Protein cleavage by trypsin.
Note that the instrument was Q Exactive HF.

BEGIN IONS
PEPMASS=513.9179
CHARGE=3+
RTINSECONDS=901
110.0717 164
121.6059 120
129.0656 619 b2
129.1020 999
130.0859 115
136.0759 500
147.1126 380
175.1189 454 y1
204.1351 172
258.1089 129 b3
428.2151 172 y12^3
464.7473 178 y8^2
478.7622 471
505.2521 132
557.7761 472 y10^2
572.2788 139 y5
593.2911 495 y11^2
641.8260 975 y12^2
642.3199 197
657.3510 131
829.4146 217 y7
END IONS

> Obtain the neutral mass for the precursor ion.
With 1.00728 as the proton mass, (m/z − 1.00728) × 3 = 1538.732 Da.

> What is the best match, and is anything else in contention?
  GAEPAGEVEKADNPR (99%)